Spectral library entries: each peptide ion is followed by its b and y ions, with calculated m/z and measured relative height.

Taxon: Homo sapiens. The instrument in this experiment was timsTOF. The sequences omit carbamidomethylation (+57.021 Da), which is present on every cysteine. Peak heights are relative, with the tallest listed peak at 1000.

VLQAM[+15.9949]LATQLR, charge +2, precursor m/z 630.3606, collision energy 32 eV
  919.503  1000 (y8)
  412.255  982 (b4)
  559.291  929 (b5)
  416.262  857 (y3)
  1047.562  786 (y9)
  844.460  768 (b8)
  288.203  741 (y2)
  517.309  643 (y4)
  848.466  625 (y7)
  588.346  616 (y5)
  701.430  598 (y6)
  672.375  589 (b6)
  1085.602  562 (b10)
  341.218  438 (b3)

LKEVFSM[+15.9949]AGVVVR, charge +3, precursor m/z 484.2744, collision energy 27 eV
  371.229  1000 (b3)
  374.213  952 (y7++)
  834.450  793 (y8)
  704.398  762 (b6)
  747.418  738 (y7)
  617.366  643 (b5)
  373.256  532 (y3)
  529.346  500 (y5)
  274.187  492 (y2)
  981.519  452 (y9)
  922.470  428 (b8)
  600.383  357 (y6)
  472.324  333 (y4)

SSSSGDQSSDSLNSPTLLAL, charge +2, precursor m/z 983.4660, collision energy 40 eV
  627.408  1000 (y6)
  1339.524  798 (b14)
  521.184  521 (b6)
  1025.365  510 (b11)
  714.440  494 (y7)
  406.157  444 (b5)
  823.306  416 (b9)
  649.242  377 (b7)
  1230.658  370 (y12)
  1537.625  339 (b16)
  316.223  307 (y3)
  1252.492  292 (b13)
  736.274  288 (b8)
  941.567  257 (y9)
  530.355  234 (y5)
  938.333  234 (b10)
  1028.599  234 (y10)
  1650.709  210 (b17)
  429.307  187 (y4)
  828.483  167 (y8)
  1445.748  167 (y14)
  1138.449  160 (b12)
  1317.690  156 (y13)
  1143.626  113 (y11)

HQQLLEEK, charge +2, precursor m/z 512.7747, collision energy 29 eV
  759.425  1000 (y6)
  507.267  659 (b4)
  631.366  644 (y5)
  887.483  599 (y7)
  518.282  508 (y4)
  276.155  492 (y2)
  878.437  470 (b7)
  749.394  402 (b6)
  620.352  303 (b5)
  394.183  250 (b3)

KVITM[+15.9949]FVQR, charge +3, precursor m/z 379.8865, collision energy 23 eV
  549.314  1000 (y4)
  402.246  619 (y3)
  589.338  518 (b5)
  303.178  502 (y2)
  797.397  452 (y6)
  696.350  345 (y5)
  442.302  152 (b4)

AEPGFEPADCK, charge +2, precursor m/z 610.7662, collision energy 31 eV
  719.303  1000 (y6)
  493.208  989 (y4)
  631.272  832 (b6)
  1020.445  674 (y9)
  923.393  551 (y8)
  590.260  416 (y5)
  866.371  259 (y7)

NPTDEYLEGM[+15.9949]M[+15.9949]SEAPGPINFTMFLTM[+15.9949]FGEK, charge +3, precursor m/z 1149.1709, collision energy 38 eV
  480.245  1000 (y4)
  958.968  928 (y17++)
  1529.577  919 (b13)
  1242.551  811 (y22++)
  923.449  793 (y16++)
  720.284  775 (b6)
  1140.523  766 (y20++)
  962.410  703 (b8)
  728.328  675 (y6)
  1445.146  640 (y25++)
  1220.569  594 (y10)
  557.220  585 (b5)
  841.412  496 (y7)
  1600.614  496 (b14)
  846.412  468 (y14++)
  1481.680  459 (y12)
  1313.502  432 (b11)
  1119.521  423 (y9)
  833.368  415 (b7)
  627.281  117 (y5)
  333.177  99 (y3)
  1307.073  99 (y23++)

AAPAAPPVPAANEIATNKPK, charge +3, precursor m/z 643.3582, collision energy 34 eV
  893.497  1000 (y18++)
  627.346  974 (y12++)
  773.933  932 (y15++)
  809.452  854 (y16++)
  844.970  812 (y17++)
  771.472  803 (y7)
  587.351  778 (y5)
  1253.685  607 (y12)
  658.388  444 (y6)
  1014.558  282 (y9)
  1156.632  256 (y11)

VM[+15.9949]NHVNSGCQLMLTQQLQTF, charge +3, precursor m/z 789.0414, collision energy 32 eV
  694.299  1000 (b12++)
  572.237  879 (b10++)
  628.779  871 (b11++)
  395.193  811 (y3)
  865.441  750 (y7)
  711.324  705 (b6)
  750.841  682 (b13++)
  597.281  659 (b5)
  855.378  629 (b8)
  508.277  614 (y4)
  978.525  614 (y8)
  267.134  553 (y2)
  636.335  553 (y5)
  929.424  545 (b16++)
  1387.592  545 (b12)
  1350.709  508 (y11)
  1222.650  492 (y10)
  1049.995  462 (b18++)
  1143.467  417 (b10)
  764.394  394 (y6)
  1015.408  348 (b9)
  1256.551  288 (b11)
  1109.566  174 (y9)